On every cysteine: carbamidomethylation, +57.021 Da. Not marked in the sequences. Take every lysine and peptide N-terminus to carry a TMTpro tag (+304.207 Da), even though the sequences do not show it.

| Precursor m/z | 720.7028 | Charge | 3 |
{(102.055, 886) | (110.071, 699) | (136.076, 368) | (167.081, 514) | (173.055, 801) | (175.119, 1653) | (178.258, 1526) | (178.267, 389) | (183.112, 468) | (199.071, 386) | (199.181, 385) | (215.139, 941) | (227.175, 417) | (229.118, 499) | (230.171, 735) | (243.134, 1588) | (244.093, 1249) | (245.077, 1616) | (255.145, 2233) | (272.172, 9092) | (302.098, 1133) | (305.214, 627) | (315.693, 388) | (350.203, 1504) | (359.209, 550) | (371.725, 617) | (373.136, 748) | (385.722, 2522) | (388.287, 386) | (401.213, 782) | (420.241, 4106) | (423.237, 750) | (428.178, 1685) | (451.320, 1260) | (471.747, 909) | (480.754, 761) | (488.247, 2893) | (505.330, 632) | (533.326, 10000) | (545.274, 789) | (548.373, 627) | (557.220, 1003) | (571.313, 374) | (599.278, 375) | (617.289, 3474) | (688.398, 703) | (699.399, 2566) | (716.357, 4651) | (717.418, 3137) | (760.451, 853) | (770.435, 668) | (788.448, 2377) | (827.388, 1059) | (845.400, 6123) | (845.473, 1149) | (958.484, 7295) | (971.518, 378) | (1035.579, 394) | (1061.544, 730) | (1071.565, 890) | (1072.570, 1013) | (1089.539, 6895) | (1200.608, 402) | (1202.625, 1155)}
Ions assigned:
175.119	y1
272.172	y2
401.213	y3
488.247	y4
617.289	y5
716.357	y6
845.400	y7
958.484	y8
1071.565	y9
1200.608	y10
420.241	b1
533.326	b2
788.448	b5
845.473	b6
1089.539	b8
1202.625	b9
255.145	y2-17
599.278	y5-18
827.388	y7-18
699.399	b4-18
770.435	b5-18
505.330	a2
760.451	a5
1061.544	a8
173.055	internal-GD
199.181	internal-IL-28
215.139	internal-EI-28
227.175	internal-IL
229.118	internal-EV
243.134	internal-EI
244.093	internal-AGD
245.077	internal-DE
302.098	internal-GDE
373.136	internal-AGDE
428.178	internal-PSAGD
557.220	internal-PSAGDE
102.055	imm(E)
305.214	intact tag
1072.570	y9+i
Possible identities:
1. DLPSAGDEILEVESEPR: 99%
Modifications: only the fixed ones; Molecular formula: C86[13C]7H151N21[15N]2O35; Precursor mass error: -2.4 ppm; From protein: Translation initiation factor IF-2, mitochondrial (Mtif2, Q91YJ5); Residues: 423-439; Species: Mus musculus; Neutral mass: 2159.087 Da

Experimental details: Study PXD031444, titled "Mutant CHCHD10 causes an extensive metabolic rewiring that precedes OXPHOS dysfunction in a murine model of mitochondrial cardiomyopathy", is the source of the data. Sample from Mus musculus. Proteolysis was carried out with trypsin. Acquired on Orbitrap Fusion Lumos with HCD.